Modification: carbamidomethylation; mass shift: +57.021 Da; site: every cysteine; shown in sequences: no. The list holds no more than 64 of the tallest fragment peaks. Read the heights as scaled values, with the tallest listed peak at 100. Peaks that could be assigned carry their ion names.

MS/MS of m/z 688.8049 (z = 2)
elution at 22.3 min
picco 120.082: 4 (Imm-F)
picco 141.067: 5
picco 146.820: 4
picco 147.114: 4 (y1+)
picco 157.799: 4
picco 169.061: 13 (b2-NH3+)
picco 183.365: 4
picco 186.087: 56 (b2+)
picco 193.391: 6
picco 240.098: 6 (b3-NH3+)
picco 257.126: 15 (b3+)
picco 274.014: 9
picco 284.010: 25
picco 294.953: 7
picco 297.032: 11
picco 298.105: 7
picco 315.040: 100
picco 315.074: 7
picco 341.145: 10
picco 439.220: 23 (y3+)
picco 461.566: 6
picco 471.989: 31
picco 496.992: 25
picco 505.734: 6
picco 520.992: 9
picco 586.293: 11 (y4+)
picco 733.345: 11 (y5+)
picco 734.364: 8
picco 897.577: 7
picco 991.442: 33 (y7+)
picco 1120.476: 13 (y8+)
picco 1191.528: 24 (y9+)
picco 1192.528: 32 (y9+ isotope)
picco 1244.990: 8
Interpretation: ANAEEEFFYEK
Conf.: 99%
Modifications: none
Mass error: +1.5 ppm
Backbone bonds with an ion: 7 of 10
From protein: BRCA2 and CDKN1A-interacting protein (BCCIP, Q9P287)
Position in protein: 249-259
Species: Homo sapiens
Measured neutral mass: 1375.595 Da
Residues the ladder does not order: A1-N2, Y9-E10

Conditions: Sample organism: Homo sapiens. These are HCD spectra.